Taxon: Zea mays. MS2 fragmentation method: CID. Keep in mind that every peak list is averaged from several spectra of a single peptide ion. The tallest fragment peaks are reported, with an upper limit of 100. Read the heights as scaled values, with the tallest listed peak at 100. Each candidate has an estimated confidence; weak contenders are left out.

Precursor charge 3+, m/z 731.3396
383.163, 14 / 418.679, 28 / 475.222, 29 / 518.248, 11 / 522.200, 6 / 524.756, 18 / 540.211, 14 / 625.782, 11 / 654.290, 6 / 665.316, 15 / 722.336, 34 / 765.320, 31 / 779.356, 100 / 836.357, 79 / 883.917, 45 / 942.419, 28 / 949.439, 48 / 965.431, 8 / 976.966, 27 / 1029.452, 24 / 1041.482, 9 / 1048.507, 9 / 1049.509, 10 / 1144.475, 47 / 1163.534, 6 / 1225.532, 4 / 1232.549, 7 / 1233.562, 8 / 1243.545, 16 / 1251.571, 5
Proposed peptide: HWDTPQALVDSYGGFLDDR
Confidence in the match: 0.99
Theoretical neutral mass: 2190.9970 Da
Matched intensity: 86%
Residues the ladder does not order: H1-T4, P5-Q6, L16-R19
Explained peaks: 779.356: y7 | 836.357: b7 | 949.439: b8 | 1144.475: y10 | 722.336: y6 | 765.320: b6 | 475.222: b8^2 | 418.679: b7^2 | 942.419: y8 | 1029.452: y9 | 524.756: b9^2 | 1243.545: y11 | 665.316: y5 | 540.211: b4 | 383.163: b6^2 | 518.248: y4 | 625.782: b11^2 | 1049.509: b9+i | 1048.507: b9 | 1233.562: b11-H2O+i | 1232.549: b11-H2O | 1163.534: b10 | 522.200: b4-H2O | 1225.532: y11-H2O